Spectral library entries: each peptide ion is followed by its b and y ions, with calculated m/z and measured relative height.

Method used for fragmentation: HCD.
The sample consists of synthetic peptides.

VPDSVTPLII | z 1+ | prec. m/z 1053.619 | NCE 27
197.1284 2 (b2)
245.1860 10 (y2)
312.1554 4 (b3)
358.2700 2 (y3)
399.1874 28 (b4)
455.3228 62 (y4)
498.2558 24 (b5)
556.3705 34 (y5)
599.3035 100 (b6)
696.3563 6 (b7)
809.4404 47 (b8)
922.5244 68 (b9)
954.5506 7 (y9)

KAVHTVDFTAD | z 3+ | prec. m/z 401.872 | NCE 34
134.0448 100 (y1)
200.1394 2 (b2)
205.0819 18 (y2)
218.6370 1 (b4^2)
269.1608 5 (b5^2)
299.2078 4 (b3)
318.6950 3 (b6^2)
376.2085 52 (b7^2)
436.2667 11 (b4)
449.7427 7 (b8^2)
453.2036 7 (y8^2)
535.7851 1 (b10^2)
537.3143 5 (b5)
636.3828 5 (b6)
751.4097 14 (b7)
898.4781 5 (b8)
999.5258 1 (b9)

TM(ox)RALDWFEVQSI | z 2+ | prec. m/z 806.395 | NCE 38
132.1019 47 (y1)
219.1339 50 (y2)
405.1915 15 (b3)
445.7131 21 (b7^2)
519.2473 16 (b8^2)
589.3126 16 (b5)
704.3396 100 (b6)
890.4189 95 (b7)
1037.4873 37 (b8)
1166.5299 92 (b9)

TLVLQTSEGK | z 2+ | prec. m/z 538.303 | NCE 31
147.1128 4 (y1)
204.1343 8 (y2)
215.1390 83 (b2)
314.2074 23 (b3)
325.1612 1 (y6^2)
333.1768 5 (y3)
381.7032 4 (y7^2)
420.2089 11 (y4)
431.2375 2 (y8^2)
521.2566 25 (y5)
649.3151 33 (y6)
762.3992 77 (y7)
861.4677 100 (y8)
974.5517 2 (y9)

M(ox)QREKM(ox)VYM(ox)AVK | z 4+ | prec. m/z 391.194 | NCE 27
147.1128 100 (y1)
159.1128 4 (y3^2)
246.1812 44 (y2)
317.2183 95 (y3)
418.6913 34 (b6^2)
437.2141 11 (y7^2)
464.2537 92 (y4)
468.2255 89 (b7^2)
472.2442 11 (y11^3)
549.7571 39 (b8^2)
627.3171 21 (y5)
689.3399 23 (b5)

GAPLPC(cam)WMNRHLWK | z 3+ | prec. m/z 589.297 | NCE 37
129.0659 9 (b2)
147.1128 31 (y1)
226.1186 17 (b3)
333.1921 29 (y2)
446.2762 5 (y3)
585.8031 5 (y8^2)
665.8184 22 (y9^2)
714.3448 100 (y10^2)
770.8868 8 (y11^2)
853.4791 11 (y6)
984.5196 11 (y7)
1170.5989 13 (y8)

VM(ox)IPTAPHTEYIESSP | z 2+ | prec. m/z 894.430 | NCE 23
116.0706 42 (y1)
203.1026 38 (y2)
247.1111 100 (b2)
290.1347 10 (y3)
360.1952 90 (b3)
419.1772 9 (y4)
628.8026 12 (b11^2)
629.3327 17 (b6)
685.3447 17 (b12^2)
714.8357 5 (y13^2)
749.8660 29 (b13^2)
793.3820 27 (b14^2)
836.8980 91 (b15^2)
1093.5347 6 (b10)
1159.5266 13 (y10)
1230.5637 4 (y11)
1256.5980 12 (b11)
1331.6113 5 (y12)
1369.6820 31 (b12)
1428.6642 67 (y13)
1498.7246 33 (b13)
1541.7482 12 (y14)
1585.7567 24 (b14)
1672.7887 18 (b15)

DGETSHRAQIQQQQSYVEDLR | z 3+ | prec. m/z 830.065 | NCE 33
173.0557 3 (b2)
175.1190 17 (y1)
288.2030 100 (y2)
302.0983 4 (b3)
491.7205 36 (b9^2)
532.2725 13 (y4)
548.2625 12 (b10^2)
612.2918 22 (b11^2)
631.3409 19 (y5)
676.3211 21 (b12^2)
740.3504 15 (b13^2)
783.3380 6 (b7)
794.4043 15 (y6)
804.3797 12 (b14^2)
881.4363 43 (y7)
931.4794 6 (y15^2)
982.4337 16 (b9)
1000.0089 13 (y16^2)
1009.4949 28 (y8)
1043.5249 14 (y17^2)
1095.5178 15 (b10)
1137.5535 18 (y9)
1223.5763 7 (b11)
1265.6121 17 (y10)

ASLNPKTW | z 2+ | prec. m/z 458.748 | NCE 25
159.0764 16 (b2)
205.0972 21 (y1)
266.1499 1 (y4^2)
272.1605 5 (b3)
306.1448 14 (y2)
323.1714 7 (y5^2)
379.7134 13 (y6^2)
386.2034 13 (b4)
423.2294 6 (y7^2)
434.2398 10 (y3)
531.2925 100 (y4)
611.3511 1 (b6)
645.3355 52 (y5)
712.3988 21 (b7)
758.4196 20 (y6)
845.4516 7 (y7)

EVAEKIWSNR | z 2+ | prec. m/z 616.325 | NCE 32
175.1190 8 (y1)
229.1183 25 (b2)
289.1619 5 (y2)
300.1554 13 (b3)
338.1823 1 (y5^2)
376.1939 26 (y3)
402.2298 18 (y6^2)
429.1980 8 (b4)
466.7511 6 (y7^2)
502.2696 35 (y8^2)
551.8038 13 (y9^2)
557.2930 4 (b5)
562.2732 100 (y4)
670.3770 9 (b6)
675.3573 85 (y5)
803.4523 44 (y6)
856.4564 1 (b7)
932.4948 26 (y7)
943.4883 1 (b8)
1003.5320 47 (y8)
1102.6003 1 (y9)

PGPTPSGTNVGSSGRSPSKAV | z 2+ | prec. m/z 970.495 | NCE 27
155.0815 9 (b2)
353.1819 37 (b4)
501.3031 8 (y5)
794.4079 67 (y17^2)
876.4372 69 (b19^2)
893.4581 100 (y19^2)
908.4472 12 (b10)
911.9557 56 (b20^2)
921.9689 69 (y20^2)
1032.5432 28 (y11)
1131.6117 8 (y12)
1245.6545 10 (y13)
1403.7238 9 (y15)
1587.8085 52 (y17)

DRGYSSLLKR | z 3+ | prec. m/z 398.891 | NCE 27
152.1106 1 (y2^2)
175.1190 21 (y1)
208.6526 16 (y3^2)
246.6137 1 (b4^2)
265.1947 16 (y4^2)
272.1353 2 (b2)
290.1297 3 (b5^2)
303.2139 44 (y2)
308.7107 12 (y5^2)
329.1568 5 (b3)
333.6457 1 (b6^2)
352.2267 6 (y6^2)
390.1878 1 (b7^2)
416.2980 100 (y3)
433.7584 1 (y7^2)
462.2691 5 (y8^2)
492.2201 17 (b4)
529.3820 21 (y4)
579.2521 14 (b5)
616.4141 11 (y5)
666.2842 35 (b6)
703.4461 3 (y6)
779.3682 12 (b7)
892.4523 1 (b8)

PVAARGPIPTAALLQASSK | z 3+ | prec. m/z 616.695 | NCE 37
147.1128 23 (y1)
197.1284 41 (b2)
234.1448 33 (y2)
268.1656 8 (b3)
276.6663 14 (b6^2)
321.1768 40 (y3)
325.1927 18 (b7^2)
339.2027 6 (b4)
373.7240 3 (y7^2)
381.7347 24 (b8^2)
392.2140 45 (y4)
409.2425 4 (y8^2)
430.2610 13 (b9^2)
480.7849 14 (b10^2)
495.3038 13 (b5)
516.3035 13 (b11^2)
520.2725 38 (y5)
543.8113 7 (y11^2)
551.8220 13 (b12^2)
552.3253 22 (b6)
633.3566 54 (y6)
649.3780 7 (b7)
746.4407 35 (y7)
762.4621 100 (b8)
764.4539 13 (b16^2)
790.9596 5 (y16^2)
817.4778 39 (y8)
826.4781 38 (y17^2)
876.0123 17 (y18^2)
888.5149 31 (y9)
960.5625 5 (b10)
989.5626 21 (y10)
1031.5996 3 (b11)
1086.6154 19 (y11)
1102.6367 8 (b12)
1215.7208 2 (b13)

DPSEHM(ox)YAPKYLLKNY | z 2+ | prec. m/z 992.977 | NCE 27
213.0870 1 (b2)
296.1241 6 (y2)
300.1190 2 (b3)
424.2191 26 (y3)
429.1616 3 (b4)
537.3031 10 (y4)
566.2205 9 (b5)
650.3872 5 (y5)
668.2874 2 (b11^2)
710.3707 1 (y11^2)
713.2559 7 (b6)
724.8294 5 (b12^2)
778.9001 14 (y12^2)
781.3714 8 (b13^2)
843.4214 4 (y13^2)
845.4189 30 (b14^2)
876.3193 6 (b7)
886.9374 7 (y14^2)
902.4404 14 (b15^2)
935.4638 100 (y15^2)
941.5455 1 (y7)
947.3564 21 (b8)
1038.5983 16 (y8)
1109.6354 5 (y9)
1172.5040 1 (b10)
1272.6987 5 (y10)
1335.5674 1 (b11)
1419.7341 2 (y11)
1448.6515 2 (b12)
1561.7356 1 (b13)